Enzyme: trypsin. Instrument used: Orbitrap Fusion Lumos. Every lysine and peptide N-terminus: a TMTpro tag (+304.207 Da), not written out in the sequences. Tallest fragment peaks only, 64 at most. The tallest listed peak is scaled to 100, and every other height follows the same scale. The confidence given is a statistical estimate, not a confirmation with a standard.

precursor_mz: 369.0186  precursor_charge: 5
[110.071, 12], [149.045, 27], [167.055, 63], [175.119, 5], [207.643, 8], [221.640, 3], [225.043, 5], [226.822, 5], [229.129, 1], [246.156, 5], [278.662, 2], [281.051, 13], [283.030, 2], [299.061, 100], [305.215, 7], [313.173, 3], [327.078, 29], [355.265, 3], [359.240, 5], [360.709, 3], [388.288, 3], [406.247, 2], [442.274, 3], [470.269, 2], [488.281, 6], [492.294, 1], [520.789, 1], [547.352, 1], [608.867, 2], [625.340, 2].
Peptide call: HNKLDHEIAR
Conf.: 99%
Modifications: only the fixed ones | Calculated monoisotopic mass: 1840.0565 Da | Error: +0.1 ppm | Backbone bonds with an ion: 7 of 9 | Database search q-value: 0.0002 | Neutral mass: 1840.057 Da | Stretches of unproven order: K3-D5
Peaks accounted for: 110.07 -> immonium H; 175.12 -> y1; 221.64 -> b1++; 229.13 -> y2-NH3; 246.16 -> y2; 278.66 -> b2++; 305.22 -> cleaved tag; 313.17 -> y5++; 359.24 -> y3; 406.25 -> b5+++; 442.27 -> b1; 470.27 -> y4-H2O; 488.28 -> y4; 608.87 -> b5++; 625.34 -> y5